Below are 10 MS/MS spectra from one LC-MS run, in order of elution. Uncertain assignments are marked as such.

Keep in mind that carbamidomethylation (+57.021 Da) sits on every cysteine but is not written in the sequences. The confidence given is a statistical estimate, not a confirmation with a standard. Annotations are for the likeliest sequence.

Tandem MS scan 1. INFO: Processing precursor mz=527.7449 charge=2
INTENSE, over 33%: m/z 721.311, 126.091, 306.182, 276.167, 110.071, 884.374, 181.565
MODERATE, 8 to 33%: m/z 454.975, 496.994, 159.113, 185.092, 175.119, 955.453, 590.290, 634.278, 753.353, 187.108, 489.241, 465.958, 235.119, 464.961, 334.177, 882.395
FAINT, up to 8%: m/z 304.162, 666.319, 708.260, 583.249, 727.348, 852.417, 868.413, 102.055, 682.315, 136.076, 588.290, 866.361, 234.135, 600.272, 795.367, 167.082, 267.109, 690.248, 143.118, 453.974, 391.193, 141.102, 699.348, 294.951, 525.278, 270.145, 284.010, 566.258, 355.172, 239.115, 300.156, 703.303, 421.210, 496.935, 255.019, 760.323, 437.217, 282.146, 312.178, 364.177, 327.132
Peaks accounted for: 102.055 = imm(E), 126.091 = imm(K(ac)-NH3), 136.076 = imm(Y), 143.118 = a1, 175.119 = y1, 276.167 = y2, 306.182 = a2, 334.177 = b2, 391.193 = y3, 421.210 = b3, 634.278 = y5, 703.303 = y6-H2O, 721.311 = y6, 866.361 = y7-H2O, 884.374 = y7
Best match: K(ac)YSNEDTR 99%
Error: +2.4 ppm
Bonds covered: 6 of 7
Observed mass: 1053.475 Da

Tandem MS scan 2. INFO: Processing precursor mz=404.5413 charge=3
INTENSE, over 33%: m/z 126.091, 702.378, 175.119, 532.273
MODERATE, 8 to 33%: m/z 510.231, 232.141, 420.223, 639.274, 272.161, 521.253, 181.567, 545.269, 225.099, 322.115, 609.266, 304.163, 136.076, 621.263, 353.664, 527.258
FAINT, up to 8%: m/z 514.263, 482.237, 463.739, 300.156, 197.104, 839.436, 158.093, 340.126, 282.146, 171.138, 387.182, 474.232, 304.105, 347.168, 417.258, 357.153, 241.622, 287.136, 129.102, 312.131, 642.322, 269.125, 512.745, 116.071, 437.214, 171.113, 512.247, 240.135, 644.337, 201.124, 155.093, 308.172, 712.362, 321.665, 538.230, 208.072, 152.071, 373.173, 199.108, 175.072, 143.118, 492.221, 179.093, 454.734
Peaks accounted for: 126.091 = imm(K(ac)-NH3), 143.118 = a1, 158.093 = y1-NH3, 175.119 = y1, 287.136 = y2-NH3, 304.163 = y2, 322.115 = internal-DSH-H2O, 340.126 = internal-DSH, 373.173 = b3, 420.223 = y6++, 437.214 = internal-HK(ac)E, 463.739 = y7++, 482.237 = a4, 492.221 = b4-H2O, 510.231 = b4, 512.247 = y8-H2O++, 512.745 = y8-NH3++, 514.263 = y4-H2O, 521.253 = y8++, 532.273 = y4, 702.378 = y5, 839.436 = y6
Best match: K(ac)DSHK(ac)EVER 90%
Error: +6.5 ppm
Bonds covered: 7 of 8
Observed mass: 1210.602 Da

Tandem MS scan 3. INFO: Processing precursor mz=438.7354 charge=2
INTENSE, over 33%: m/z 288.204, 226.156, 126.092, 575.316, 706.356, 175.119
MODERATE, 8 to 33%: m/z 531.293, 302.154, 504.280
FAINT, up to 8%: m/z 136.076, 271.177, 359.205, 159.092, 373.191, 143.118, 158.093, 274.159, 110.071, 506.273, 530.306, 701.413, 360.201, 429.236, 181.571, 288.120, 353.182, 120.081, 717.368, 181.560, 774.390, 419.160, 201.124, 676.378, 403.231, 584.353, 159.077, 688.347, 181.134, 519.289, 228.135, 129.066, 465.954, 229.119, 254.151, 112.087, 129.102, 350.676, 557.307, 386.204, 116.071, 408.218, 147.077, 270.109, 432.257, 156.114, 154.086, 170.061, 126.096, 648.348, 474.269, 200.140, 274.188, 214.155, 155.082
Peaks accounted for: 112.087 = imm(R-NH3), 126.092 = imm(K(ac)-NH3), 143.118 = a1, 158.093 = y1-NH3, 175.119 = y1, 201.124 = internal-DI-CO, 229.119 = internal-DI, 270.109 = internal-ATD-H2O, 271.177 = y2-NH3, 274.159 = a2, 288.120 = internal-ATD, 288.204 = y2, 302.154 = b2, 373.191 = b3, 386.204 = y3-NH3, 403.231 = y3, 419.160 = internal-MATD, 504.280 = y4, 557.307 = y5-H2O, 575.316 = y5, 688.347 = y6-H2O, 706.356 = y6
Best match: K(ac)MATDIR 99%
Error: +3.1 ppm
Bonds covered: 6 of 6
Observed mass: 875.456 Da
Cleavage: one end was not made by the enzyme

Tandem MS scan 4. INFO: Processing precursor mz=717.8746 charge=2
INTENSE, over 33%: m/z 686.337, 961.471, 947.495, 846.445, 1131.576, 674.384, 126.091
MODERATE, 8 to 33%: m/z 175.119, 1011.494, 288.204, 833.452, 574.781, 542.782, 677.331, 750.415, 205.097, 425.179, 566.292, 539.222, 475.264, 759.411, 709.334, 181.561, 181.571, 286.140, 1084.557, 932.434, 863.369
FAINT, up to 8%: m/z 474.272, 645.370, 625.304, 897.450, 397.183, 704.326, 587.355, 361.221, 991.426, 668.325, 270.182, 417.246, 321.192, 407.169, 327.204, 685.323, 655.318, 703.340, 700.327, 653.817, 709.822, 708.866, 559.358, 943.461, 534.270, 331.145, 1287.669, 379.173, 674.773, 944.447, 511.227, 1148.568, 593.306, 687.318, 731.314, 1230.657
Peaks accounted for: 126.091 = imm(K(ac)-NH3), 175.119 = y1, 205.097 = b2, 327.204 = internal-GVK(ac), 361.221 = y3, 474.272 = b4, 475.264 = y4, 566.292 = y9++, 645.370 = y5, 708.866 = precursor-H2O++, 759.411 = y6, 846.445 = y7, 943.461 = b8-NH3, 944.447 = y8-NH3, 961.471 = y8, 1131.576 = y9, 1230.657 = y10, 1287.669 = y11
Best match: FGVK(ac)DSNK(ac)NSVR 90%
Error: +5.8 ppm
Bonds covered: 10 of 11
Observed mass: 1433.735 Da

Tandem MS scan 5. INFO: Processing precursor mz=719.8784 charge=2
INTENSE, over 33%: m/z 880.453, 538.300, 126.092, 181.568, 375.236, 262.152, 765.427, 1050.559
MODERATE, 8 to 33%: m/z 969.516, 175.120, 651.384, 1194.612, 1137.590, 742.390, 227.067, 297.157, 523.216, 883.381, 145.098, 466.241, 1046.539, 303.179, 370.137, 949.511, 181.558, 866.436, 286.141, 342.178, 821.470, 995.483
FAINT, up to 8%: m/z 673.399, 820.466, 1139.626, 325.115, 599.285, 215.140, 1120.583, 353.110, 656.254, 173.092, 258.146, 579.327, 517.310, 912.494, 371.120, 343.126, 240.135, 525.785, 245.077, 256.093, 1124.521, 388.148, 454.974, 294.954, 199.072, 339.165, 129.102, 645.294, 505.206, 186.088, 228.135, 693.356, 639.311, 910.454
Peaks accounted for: 126.092 = imm(K(ac)-NH3), 175.120 = y1, 186.088 = b3, 303.179 = y2, 466.241 = y3, 579.327 = y4, 742.390 = y5, 912.494 = y6, 969.516 = y7, 1139.626 = y8
Best match: GAGNK(ac)GK(ac)YLYQR 40% / none of these 60%
Observed mass: 1437.742 Da

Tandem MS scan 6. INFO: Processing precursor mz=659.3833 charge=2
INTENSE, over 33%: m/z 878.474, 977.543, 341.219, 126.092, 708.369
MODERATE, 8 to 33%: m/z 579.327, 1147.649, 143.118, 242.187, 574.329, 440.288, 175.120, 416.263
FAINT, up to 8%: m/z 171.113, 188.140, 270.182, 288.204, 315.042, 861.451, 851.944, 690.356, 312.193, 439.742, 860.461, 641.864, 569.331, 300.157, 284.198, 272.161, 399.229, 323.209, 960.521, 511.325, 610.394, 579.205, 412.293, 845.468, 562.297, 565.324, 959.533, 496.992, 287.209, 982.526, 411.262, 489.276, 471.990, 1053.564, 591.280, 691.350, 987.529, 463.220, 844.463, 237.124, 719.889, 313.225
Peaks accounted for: 126.092 = imm(K(ac)-NH3), 143.118 = a2, 171.113 = b2, 175.120 = y1, 242.187 = internal-K(ac)V-CO, 270.182 = internal-K(ac)V, 272.161 = internal-K(ac)E-CO, 284.198 = internal-LK(ac), 288.204 = y2, 300.157 = internal-K(ac)E, 313.225 = a3, 323.209 = b3-H2O, 341.219 = b3, 412.293 = a4, 416.263 = y3, 439.742 = y6++, 440.288 = b4, 463.220 = internal-K(ac)EY, 489.276 = y7++, 562.297 = y4-NH3, 565.324 = y8-H2O++, 569.331 = internal-K(ac)VK(ac)E, 574.329 = y8++, 579.327 = y4, 591.280 = internal-K(ac)EYQ, 610.394 = b5, 690.356 = y5-H2O, 691.350 = y5-NH3, 708.369 = y5, 860.461 = y6-H2O, 861.451 = y6-NH3, 878.474 = y6, 959.533 = y7-H2O, 960.521 = y7-NH3, 977.543 = y7, 1147.649 = y8
Best match: GLK(ac)VK(ac)EYQLR 90%
Error: +5.2 ppm
Bonds covered: 8 of 9
Observed mass: 1316.752 Da

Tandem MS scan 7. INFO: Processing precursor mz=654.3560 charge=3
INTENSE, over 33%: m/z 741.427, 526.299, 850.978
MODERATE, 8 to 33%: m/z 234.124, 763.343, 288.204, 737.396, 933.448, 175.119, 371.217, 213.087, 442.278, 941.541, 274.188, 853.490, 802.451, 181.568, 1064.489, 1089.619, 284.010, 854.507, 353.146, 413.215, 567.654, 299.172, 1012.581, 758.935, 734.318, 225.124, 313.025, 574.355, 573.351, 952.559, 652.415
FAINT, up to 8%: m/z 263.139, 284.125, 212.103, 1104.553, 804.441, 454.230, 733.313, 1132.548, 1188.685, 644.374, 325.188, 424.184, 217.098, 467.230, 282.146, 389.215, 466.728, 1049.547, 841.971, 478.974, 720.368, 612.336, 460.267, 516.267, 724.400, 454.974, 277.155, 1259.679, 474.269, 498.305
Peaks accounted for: 175.119 = y1, 212.103 = internal-PN, 213.087 = internal-PD, 282.146 = b2-NH3, 284.125 = internal-PDA, 288.204 = y2, 299.172 = b2, 325.188 = internal-NLP, 371.217 = y6++, 413.215 = b3, 424.184 = internal-PNPD, 454.230 = internal-PK(ac)AD, 466.728 = b8-NH3++, 467.230 = b8-NH3++ isotope, 474.269 = y4, 498.305 = a4, 526.299 = b4, 644.374 = y5, 720.368 = b6-NH3, 724.400 = y6-NH3, 737.396 = b6, 741.427 = y6, 854.507 = y7, 941.541 = y8, 1012.581 = y9
Best match: K(ac)QNLPNPDASLPK(ac)ADLR 90%
Error: +4.3 ppm
Bonds covered: 12 of 16
Observed mass: 1960.046 Da

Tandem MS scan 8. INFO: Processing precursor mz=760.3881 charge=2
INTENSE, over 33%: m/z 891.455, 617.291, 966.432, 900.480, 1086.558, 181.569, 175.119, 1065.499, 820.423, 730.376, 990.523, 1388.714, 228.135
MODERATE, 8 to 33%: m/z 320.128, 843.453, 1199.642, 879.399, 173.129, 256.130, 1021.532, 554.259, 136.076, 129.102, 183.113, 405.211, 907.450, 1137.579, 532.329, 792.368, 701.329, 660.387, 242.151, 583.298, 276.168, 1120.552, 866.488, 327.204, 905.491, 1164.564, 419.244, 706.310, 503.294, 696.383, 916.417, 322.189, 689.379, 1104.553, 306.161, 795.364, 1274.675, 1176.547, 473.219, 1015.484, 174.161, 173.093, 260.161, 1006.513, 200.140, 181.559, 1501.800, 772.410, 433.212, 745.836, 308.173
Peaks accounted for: 173.093 = b2, 175.119 = y1, 256.130 = b3-CH4SO, 276.168 = y2, 320.128 = b3, 405.211 = y3, 433.212 = b4, 617.291 = y5, 730.376 = y6, 900.480 = y7, 1086.558 = y8, 1199.642 = y9
Best match: TAM(ox)LWK(ac)IPDETR isolated at M+1 99%
Bonds covered: 9 of 11
Observed mass: 1518.762 Da (M+1 peak)

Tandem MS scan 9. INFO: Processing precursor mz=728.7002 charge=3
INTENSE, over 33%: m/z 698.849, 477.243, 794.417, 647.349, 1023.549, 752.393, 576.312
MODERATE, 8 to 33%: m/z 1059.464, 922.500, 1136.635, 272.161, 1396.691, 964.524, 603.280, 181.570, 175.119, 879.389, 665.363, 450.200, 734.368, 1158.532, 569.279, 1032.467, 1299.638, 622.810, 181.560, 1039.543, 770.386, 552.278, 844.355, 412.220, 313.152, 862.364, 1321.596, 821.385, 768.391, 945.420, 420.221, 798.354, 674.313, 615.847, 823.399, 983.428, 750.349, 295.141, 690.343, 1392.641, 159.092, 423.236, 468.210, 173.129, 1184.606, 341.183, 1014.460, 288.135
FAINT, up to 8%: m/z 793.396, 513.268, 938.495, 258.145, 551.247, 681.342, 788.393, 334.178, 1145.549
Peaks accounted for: 159.092 = imm(W), 175.119 = y1, 288.135 = internal-TW, 313.152 = b4-H2O, 412.220 = b5-H2O, 420.221 = y4, 477.243 = y5, 513.268 = b6-H2O, 576.312 = y6, 647.349 = y7, 681.342 = y19+++, 690.343 = y13-NH3++, 698.849 = y13++, 734.368 = y14++, 770.386 = b8-H2O, 788.393 = b8, 794.417 = y8, 1299.638 = y12, 1396.691 = y13
Best match: AATSVTWAPNGYK(carb)FAVGSSAR 40% / none of these 60%
Observed mass: 2183.079 Da

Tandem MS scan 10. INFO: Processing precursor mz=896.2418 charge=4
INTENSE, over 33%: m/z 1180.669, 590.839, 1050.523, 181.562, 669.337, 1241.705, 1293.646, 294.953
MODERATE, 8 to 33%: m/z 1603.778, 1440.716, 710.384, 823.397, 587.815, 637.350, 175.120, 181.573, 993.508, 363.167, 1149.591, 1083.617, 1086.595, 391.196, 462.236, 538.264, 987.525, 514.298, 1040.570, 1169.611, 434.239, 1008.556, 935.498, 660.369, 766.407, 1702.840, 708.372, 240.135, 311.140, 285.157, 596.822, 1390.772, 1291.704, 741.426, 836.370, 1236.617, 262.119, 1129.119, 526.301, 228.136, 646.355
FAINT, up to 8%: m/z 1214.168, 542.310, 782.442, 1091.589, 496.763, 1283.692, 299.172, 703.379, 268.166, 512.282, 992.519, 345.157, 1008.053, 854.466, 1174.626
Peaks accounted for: 175.120 = y1, 268.166 = b2, 285.157 = internal-VGQ, 496.763 = b10++, 542.310 = y10++, 587.815 = b12-H2O++, 590.839 = y11++, 596.822 = b12++, 637.350 = b13-H2O++, 646.355 = b13++, 660.369 = y6, 710.384 = b7, 741.426 = y7-H2O, 935.498 = b9, 992.519 = b10, 1083.617 = y10, 1086.595 = y31+++, 1091.589 = b11, 1174.626 = b12-H2O, 1180.669 = y11, 1291.704 = b13, 1390.772 = b14
Best match: K(ac)PGTVGQPQGVTVVILDDNDNVLPPGK(ac)VGEVSIR 35% / none of these 65%
Observed mass: 3580.938 Da

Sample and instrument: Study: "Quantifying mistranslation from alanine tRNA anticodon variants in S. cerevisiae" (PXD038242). The sample was taken from Saccharomyces cerevisiae. Sample details: material: cells; medium: medium lacking leucine and uracil. Peptides were produced with trypsin as the protease. Spectra from Orbitrap Eclipse, fragmentation method HCD.